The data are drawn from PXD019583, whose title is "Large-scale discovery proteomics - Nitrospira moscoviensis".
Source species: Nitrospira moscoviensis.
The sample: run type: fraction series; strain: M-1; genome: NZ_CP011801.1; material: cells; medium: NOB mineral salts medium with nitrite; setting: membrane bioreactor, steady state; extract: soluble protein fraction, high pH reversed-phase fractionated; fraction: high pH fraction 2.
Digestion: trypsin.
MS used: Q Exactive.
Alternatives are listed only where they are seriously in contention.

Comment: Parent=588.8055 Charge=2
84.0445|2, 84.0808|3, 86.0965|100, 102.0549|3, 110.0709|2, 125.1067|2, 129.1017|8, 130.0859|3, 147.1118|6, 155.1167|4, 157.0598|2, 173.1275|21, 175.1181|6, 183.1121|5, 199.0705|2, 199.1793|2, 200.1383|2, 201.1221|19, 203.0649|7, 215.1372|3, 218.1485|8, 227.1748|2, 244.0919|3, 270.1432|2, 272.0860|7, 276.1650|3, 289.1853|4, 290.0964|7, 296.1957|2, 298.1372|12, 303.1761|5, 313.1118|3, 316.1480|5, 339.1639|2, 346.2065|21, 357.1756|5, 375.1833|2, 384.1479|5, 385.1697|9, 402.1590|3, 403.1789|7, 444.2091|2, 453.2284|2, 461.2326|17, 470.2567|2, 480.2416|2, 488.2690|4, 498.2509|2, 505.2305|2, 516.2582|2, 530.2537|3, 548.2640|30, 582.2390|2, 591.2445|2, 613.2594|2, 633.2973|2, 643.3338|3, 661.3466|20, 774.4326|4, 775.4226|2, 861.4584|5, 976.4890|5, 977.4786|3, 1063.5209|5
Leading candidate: LSDSLLSN(+0.98)GAAK (confidence 99%)
Mods: deamidation on N8
Theoretical neutral mass: 1175.6034 Da
Error: -5.9 ppm
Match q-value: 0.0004
Protein's organism: Nitrospira moscoviensis
Explained peaks:
K-NH3 immonium 84.08
L/I immonium 86.10
y1-H2O 129.10
y1-NH3 130.09
y1 147.11
a2 173.13
b2-H2O 183.11
int(LL-CO) 199.18
y2-H2O 200.14
b2 201.12
int(SD) 203.06
y2 218.15
int(LL) 227.17
int(N(+0.98)GA) 244.09
int(SDS-H2O) 272.09
y3 289.19
int(SDS) 290.10
b3-H2O 298.14
b3 316.15
y4 346.21
a4 375.18
b4-H2O 385.17
b4 403.18
y5-NH3 444.21
y5 461.23
a5 488.27
b5-H2O 498.25
b5 516.26
y6-H2O 530.25
y6 548.26
y7-H2O 643.33
y7 661.35
y8 774.43
y9 861.46
y10 976.49
y11 1063.52